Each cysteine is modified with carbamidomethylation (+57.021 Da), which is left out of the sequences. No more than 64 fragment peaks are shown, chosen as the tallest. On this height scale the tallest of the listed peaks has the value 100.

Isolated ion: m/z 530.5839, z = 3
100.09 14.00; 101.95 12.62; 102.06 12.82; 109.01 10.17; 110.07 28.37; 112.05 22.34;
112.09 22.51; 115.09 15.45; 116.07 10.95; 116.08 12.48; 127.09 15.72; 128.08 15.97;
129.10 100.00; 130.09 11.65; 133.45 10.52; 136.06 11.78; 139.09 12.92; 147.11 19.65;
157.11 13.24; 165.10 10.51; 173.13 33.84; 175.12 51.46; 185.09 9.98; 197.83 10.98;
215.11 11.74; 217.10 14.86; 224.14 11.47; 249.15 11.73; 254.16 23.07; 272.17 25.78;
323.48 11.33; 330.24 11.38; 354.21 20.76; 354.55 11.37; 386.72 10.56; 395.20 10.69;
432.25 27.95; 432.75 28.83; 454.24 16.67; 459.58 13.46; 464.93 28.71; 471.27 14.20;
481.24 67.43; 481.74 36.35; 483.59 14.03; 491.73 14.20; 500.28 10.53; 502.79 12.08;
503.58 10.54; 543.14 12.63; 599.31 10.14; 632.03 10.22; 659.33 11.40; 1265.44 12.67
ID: KVGEHPET[+79.9663]EAREK
Est. probability: 55%
Peaks accounted for: y1-H2O = 129.10 | imm H = 110.07 | y3 = 432.25 | y6(3+) = 272.17 | y1 = 147.11 | b6(3+) or y3(2+) = 217.10

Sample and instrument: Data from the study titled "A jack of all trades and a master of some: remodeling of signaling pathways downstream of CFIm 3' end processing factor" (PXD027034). Biological source: Homo sapiens. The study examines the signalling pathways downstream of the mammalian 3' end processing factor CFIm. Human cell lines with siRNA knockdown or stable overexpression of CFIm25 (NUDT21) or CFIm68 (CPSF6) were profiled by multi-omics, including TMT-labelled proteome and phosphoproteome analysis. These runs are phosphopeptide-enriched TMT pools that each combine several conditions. Experimental condition: material: cultured cells (cell line). Spectra were acquired on Q Exactive HF. Low-resolution MS/MS; allow 0.5 m/z on fragment masses.